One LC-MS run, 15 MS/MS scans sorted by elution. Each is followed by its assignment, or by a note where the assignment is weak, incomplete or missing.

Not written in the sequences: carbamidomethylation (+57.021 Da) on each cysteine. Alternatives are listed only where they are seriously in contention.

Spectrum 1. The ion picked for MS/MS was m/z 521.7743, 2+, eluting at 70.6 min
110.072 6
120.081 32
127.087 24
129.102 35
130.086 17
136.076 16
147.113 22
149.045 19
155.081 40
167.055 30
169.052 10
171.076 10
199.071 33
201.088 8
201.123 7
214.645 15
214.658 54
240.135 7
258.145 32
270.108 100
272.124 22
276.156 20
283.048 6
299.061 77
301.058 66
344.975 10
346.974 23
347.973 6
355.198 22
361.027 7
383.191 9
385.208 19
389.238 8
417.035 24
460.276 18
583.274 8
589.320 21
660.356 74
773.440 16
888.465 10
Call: [+26.0157]-AGDIAEAIEK, probability 85%
Modified residues: an acetaldehyde adduct on the N-terminus; Error: -0.2 ppm; Intensity explained: 53%
Ions assigned: a2+ (127.087); y1-H2O+ (129.102); y1-NH3+ (130.086); y1+ (147.113); b2+ (155.081); int(AE) (201.088); y2-H2O+ (258.145); b3+ (270.108); int(AEA) (272.124); y2+ (276.156); a4+ (355.198); b4+ (383.191); int(IAEA) (385.208); y3+ (389.238); y4+ (460.276); b6+ (583.274); y5+ (589.320); y6+ (660.356); y7+ (773.440); y8+ (888.465)

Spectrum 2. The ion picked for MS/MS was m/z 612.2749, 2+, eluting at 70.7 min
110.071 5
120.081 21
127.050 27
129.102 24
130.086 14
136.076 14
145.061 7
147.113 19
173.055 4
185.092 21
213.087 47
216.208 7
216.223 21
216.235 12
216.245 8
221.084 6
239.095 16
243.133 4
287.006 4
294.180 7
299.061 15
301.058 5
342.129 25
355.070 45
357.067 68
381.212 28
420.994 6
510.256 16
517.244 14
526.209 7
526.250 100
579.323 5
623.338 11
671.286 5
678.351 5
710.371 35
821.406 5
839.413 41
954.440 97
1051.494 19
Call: not identified

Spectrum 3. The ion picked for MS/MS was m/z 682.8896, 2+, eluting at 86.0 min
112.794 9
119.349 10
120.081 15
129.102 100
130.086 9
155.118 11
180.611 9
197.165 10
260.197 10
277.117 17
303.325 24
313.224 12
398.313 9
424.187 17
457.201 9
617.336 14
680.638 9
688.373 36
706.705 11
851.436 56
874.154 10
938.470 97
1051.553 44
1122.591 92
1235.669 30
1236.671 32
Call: KLALSYASAIGGGR isolated at M+1, probability 99%
Modified residues: none; Elemental formula: C60H102N18O18; Intensity explained: 59%
Ions assigned: b3+ (313.224); y7+ (617.336); y8+ (688.373); y9+ (851.436); y10+ (938.470); y11+ (1051.553); y12+ (1122.591); y13+ (1235.669); y13+ isotope (1236.671)

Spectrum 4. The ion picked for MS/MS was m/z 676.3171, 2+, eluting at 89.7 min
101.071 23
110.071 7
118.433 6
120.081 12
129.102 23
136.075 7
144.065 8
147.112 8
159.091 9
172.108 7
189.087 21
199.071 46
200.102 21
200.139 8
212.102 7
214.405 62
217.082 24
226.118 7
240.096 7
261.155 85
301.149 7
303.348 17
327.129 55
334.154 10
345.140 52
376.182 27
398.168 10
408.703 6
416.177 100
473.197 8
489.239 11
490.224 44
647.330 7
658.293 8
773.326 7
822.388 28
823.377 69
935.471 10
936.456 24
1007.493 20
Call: DTQAIFWNN[+0.9840]NK, probability 90% / DTQAIFWNNN[+0.9840]K, probability 5%
The doubt is over which residue is modified.
Modified residues: deamidation on N9; Elemental formula: C60H86N16O20; Error: -0.6 ppm; Intensity explained: 77%
Ions assigned for the leading candidate: immonium Q (101.071); immonium F (120.081); y1-H2O+ (129.102); y1+ (147.112); immonium W (159.091); int(QA-CO) (172.108); a2+ (189.087); b2-H2O+ (199.071); int(QA) (200.102); b2+ (217.082); y2+ (261.155); int(TQA) (301.149); b3-H2O+ (327.129); int(FW) (334.154); b3+ (345.140); y3+ (376.182); b4-H2O+ (398.168); b4+ (416.177); y4-NH3+ (473.197); y4+ (490.224); y6+ (823.377); y7+ (936.456); y8+ (1007.493)

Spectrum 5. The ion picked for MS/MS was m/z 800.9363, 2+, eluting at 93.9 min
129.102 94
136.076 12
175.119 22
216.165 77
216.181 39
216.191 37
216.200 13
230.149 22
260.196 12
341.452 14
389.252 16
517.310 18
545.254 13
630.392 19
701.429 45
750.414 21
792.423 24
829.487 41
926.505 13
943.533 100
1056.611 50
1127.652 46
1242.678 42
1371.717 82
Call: none found

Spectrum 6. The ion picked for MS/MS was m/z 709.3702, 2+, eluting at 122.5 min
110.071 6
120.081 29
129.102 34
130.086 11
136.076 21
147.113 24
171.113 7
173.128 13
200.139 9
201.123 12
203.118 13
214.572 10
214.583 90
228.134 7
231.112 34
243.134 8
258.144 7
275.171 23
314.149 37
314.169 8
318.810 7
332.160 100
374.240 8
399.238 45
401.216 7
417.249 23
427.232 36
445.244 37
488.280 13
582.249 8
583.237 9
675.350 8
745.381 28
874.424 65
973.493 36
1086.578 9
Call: [+26.0157]-FGTLVEAADNVQK, probability 90%
Modified residues: an acetaldehyde adduct on the N-terminus; Error: +0.7 ppm; Intensity explained: 69%
Ions assigned: immonium F (120.081); y1-H2O+ (129.102); y1-NH3+ (130.086); y1+ (147.113); int(VQ-CO) (200.139); a2+ (203.118); int(VQ) (228.134); b2+ (231.112); y2-NH3+ (258.144); y2+ (275.171); b3-H2O+ (314.149); b3+ (332.160); y3+ (374.240); a4+ (417.249); b4-H2O+ (427.232); b4+ (445.244); y4+ (488.280); y7+ (745.381); y8+ (874.424); y9+ (973.493); y10+ (1086.578)

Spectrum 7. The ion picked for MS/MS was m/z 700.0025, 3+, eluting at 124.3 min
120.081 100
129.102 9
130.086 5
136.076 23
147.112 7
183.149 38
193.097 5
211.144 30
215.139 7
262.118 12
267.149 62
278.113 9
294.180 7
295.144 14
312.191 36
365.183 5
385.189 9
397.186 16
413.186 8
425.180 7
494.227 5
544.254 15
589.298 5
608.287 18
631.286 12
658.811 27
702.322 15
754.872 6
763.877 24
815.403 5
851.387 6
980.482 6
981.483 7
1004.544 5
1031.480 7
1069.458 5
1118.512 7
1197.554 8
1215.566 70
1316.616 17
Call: FFGGYPITPSSE[+14.0157]VAHEMSK, probability 65%
Ions assigned: immonium F (120.081); y1-H2O+ (129.102); y1-NH3+ (130.086); immonium Y (136.076); y1+ (147.112); int(PI-CO) (183.149); int(PI) (211.144); int(IT) (215.139); int(FGG) (262.118); a2+ (267.149); int(GGY) (278.113); int(PIT-H2O) (294.180); b2+ (295.144); int(PIT) (312.191); y3+ (365.183); int(FGGY) (425.180); y4+ (494.227); y11++ (608.287); y5+ (631.286); y12++ (658.811); y6+ (702.322); y14-H2O++ (754.872); y14++ (763.877); b9+ (980.482); b9+ isotope (981.483); y9+ (1031.480); y10+ (1118.512); y11-H2O+ (1197.554); y11+ (1215.566); y12+ (1316.616)

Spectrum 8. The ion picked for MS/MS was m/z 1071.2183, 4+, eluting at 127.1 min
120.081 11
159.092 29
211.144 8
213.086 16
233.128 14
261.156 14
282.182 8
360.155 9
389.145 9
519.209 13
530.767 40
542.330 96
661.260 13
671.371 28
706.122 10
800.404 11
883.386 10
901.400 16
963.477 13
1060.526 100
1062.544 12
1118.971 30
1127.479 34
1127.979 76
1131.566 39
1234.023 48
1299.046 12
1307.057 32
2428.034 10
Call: FNQHTSWPVQAGHGCIGCSEPDFWDSM[+15.9949]APYEEPLANK isolated at M+3, probability 85%
Modified residues: oxidation on M27; Elemental formula: C188H264N50O60S3; Intensity explained: 86%
Ions assigned: immonium F (120.081); immonium W (159.092); int(PL) (211.144); int(PD) (213.086); y2+ (261.156); int(PLA) (282.182); int(PDF) (360.155); int(WDS) (389.145); int(PYEE) (519.209); y9++ (530.767); y5+ (542.330); int(PDFWD) (661.260); y6+ (671.371); y7+ (800.404); b7-H2O+ (883.386); b7+ (901.400); y8+ (963.477); y9+ (1060.526); b20-NH3++ (1118.971); b20++ (1127.479); b20++ isotope (1127.979); y10+ (1131.566); b23++ (1307.057)

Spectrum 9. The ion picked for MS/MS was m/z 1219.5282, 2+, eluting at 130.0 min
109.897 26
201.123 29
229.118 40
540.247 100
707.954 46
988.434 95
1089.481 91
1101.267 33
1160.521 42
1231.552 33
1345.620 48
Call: VEEADENTGFNAATGEYVDMFK isolated at M+1, probability 90%
Modified residues: none; Elemental formula: C105H153N25O40S; Intensity explained: 82%
Ions assigned: a2+ (201.123); b2+ (229.118); y4+ (540.247); y8+ (988.434); y9+ (1089.481); y10+ (1160.521); y11+ (1231.552); y12+ (1345.620)

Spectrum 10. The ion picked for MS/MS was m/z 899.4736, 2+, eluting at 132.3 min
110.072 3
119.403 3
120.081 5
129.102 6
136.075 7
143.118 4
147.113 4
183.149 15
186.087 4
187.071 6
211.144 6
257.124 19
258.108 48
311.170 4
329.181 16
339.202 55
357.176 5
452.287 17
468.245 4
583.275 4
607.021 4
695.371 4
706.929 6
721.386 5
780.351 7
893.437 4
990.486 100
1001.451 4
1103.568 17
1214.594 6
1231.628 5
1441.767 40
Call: AN[+0.9840]AVPIQIPIGAEDNFK, probability 95%
Modified residues: deamidation on N2; Elemental formula: C81H128N20O26; Error: +1.0 ppm; Intensity explained: 87%
Ions assigned: immonium F (120.081); y1-H2O+ (129.102); y1+ (147.113); int(PI-CO) (183.149); b2+ (187.071); int(PI) (211.144); b3+ (258.108); a4+ (329.181); int(PIQ) (339.202); b4+ (357.176); int(PIQI) (452.287); int(PIGAE) (468.245); int(PIGAED) (583.275); b7+ (695.371); y13++ (721.386); y7+ (780.351); y8+ (893.437); y9+ (990.486); y10+ (1103.568); y11-NH3+ (1214.594); y11+ (1231.628); y13+ (1441.767)

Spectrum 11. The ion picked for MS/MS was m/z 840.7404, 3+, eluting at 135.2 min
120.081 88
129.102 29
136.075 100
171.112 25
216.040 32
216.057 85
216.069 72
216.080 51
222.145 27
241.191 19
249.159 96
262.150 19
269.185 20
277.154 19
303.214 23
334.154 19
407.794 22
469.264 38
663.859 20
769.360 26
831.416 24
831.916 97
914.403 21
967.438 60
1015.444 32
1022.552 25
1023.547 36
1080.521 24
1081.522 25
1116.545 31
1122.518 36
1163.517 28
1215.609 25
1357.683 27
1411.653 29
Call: YIAGVFAHADAVAAFTNASMNSYK isolated at M+1, probability 90%
Modified residues: none; Elemental formula: C114H167N29O34S; Intensity explained: 35%
Ions assigned: immonium F (120.081); y1-H2O+ (129.102); immonium Y (136.075); a2+ (249.159); b2+ (277.154); y8+ (914.403); y9+ (1015.444); b11+ (1116.545); b12+ (1215.609); b14+ (1357.683)

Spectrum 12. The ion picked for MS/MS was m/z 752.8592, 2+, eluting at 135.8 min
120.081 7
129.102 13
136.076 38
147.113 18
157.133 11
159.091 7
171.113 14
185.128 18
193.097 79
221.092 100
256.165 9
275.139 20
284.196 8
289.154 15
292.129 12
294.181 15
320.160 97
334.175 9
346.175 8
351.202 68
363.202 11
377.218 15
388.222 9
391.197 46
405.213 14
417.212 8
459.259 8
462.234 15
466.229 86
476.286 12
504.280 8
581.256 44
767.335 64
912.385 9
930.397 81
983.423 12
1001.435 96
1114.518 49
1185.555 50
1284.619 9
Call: GYVALAYWDN[+0.9840]GFK, probability 99%
Modified residues: deamidation on N10; Elemental formula: C73H97N15O20; Error: +0.3 ppm; Intensity explained: 90%
Ions assigned: immonium F (120.081); y1-H2O+ (129.102); immonium Y (136.076); y1+ (147.113); int(AL-CO) (157.133); immonium W (159.091); int(VA) (171.113); int(AL) (185.128); a2+ (193.097); b2+ (221.092); int(ALA) (256.165); int(VAL) (284.196); y2+ (294.181); b3+ (320.160); y3-NH3+ (334.175); y3+ (351.202); a4+ (363.202); b4+ (391.197); y4+ (466.229); a5+ (476.286); b5+ (504.280); y5+ (581.256); y6+ (767.335); y7-H2O+ (912.385); y7+ (930.397); y8-H2O+ (983.423); y8+ (1001.435); y9+ (1114.518); y10+ (1185.555); y11+ (1284.619)

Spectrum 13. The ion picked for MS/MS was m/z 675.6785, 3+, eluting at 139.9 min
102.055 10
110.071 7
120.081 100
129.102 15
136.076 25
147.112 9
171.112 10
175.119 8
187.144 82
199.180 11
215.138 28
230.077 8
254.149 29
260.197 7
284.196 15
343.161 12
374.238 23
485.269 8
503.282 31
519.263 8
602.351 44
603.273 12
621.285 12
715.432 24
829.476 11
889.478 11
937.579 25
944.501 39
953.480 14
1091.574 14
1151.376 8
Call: TIADYGLEAFN[+0.9840]NLVENLK, probability 85% / TIADYGLEAFNN[+0.9840]LVENLK, probability 5%
Modified residues: deamidation on N11; Elemental formula: C91H141N21O31; Error: +1.7 ppm; Intensity explained: 81%
Ions assigned for the leading candidate: immonium E (102.055); immonium F (120.081); y1-H2O+ (129.102); immonium Y (136.076); y1+ (147.112); int(GL) (171.112); a2+ (187.144); b2+ (215.138); int(N[+0.9840]N) (230.077); y2+ (260.197); int(N[+0.9840]NL) (343.161); y3+ (374.238); y4-H2O+ (485.269); y4+ (503.282); y5+ (602.351); b6-H2O+ (603.273); b6+ (621.285); y6+ (715.432); y7+ (829.476); y8+ (944.501); y17-H2O++ (953.480); y9+ (1091.574)

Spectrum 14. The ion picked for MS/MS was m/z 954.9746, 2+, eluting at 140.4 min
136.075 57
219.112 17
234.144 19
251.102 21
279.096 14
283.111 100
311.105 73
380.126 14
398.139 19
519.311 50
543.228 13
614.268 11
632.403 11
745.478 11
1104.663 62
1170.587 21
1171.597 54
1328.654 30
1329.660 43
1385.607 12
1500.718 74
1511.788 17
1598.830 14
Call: M[+15.9949]YSYDEPVYLISVVSK, probability 90%
Modified residues: oxidation on M1; Elemental formula: C88H133N17O28S; Error: +6.3 ppm; Intensity explained: 64%
Ions assigned: immonium Y (136.075); y2+ (234.144); int(YS) (251.102); int(YD) (279.096); a2+ (283.111); b2+ (311.105); b3-H2O+ (380.126); b3+ (398.139); y5+ (519.311); y6+ (632.403); y7+ (745.478); y10+ (1104.663); y13+ (1511.788); y14+ (1598.830)

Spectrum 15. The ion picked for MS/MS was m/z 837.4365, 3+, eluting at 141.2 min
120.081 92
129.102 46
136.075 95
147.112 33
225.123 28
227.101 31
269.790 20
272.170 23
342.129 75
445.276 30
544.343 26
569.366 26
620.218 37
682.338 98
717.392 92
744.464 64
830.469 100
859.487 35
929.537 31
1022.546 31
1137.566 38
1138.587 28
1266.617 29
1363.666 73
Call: NFKDVLIVTDPEDYDTVVNALK isolated at M+2, probability 99%
Modified residues: none; Elemental formula: C113H178N26O38; Intensity explained: 89%
Ions assigned: immonium F (120.081); y1-H2O+ (129.102); immonium Y (136.075); y1+ (147.112); int(PE) (227.101); int(DPE) (342.129); y4+ (445.276); y5+ (544.343); int(PEDYD) (620.218); y12++ (682.338); b6+ (717.392); y7+ (744.464); b7+ (830.469); y8+ (859.487); b8+ (929.537); y9+ (1022.546); y10+ (1137.566); y11+ (1266.617); y12+ (1363.666)

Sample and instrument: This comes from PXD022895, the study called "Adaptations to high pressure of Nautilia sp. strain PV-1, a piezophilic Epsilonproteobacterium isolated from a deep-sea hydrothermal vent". Sample: Nautilia sp. PV-1. The study examines how hydrostatic pressure affects protein expression in a piezophilic, thermophilic, chemolithoautotrophic deep-sea vent bacterium. Cells were grown in a high-pressure continuous culture at high pressure (20 MPa) and low pressure, and in low-pressure batch culture, and compared by label-free spectral-counting proteomics with two biological and two technical replicates. Sample conditions: strain: PV-1; material: cells; genome: NZ_CP026530. The enzyme used for digestion was trypsin. Mass spectrometer: Q Exactive HF.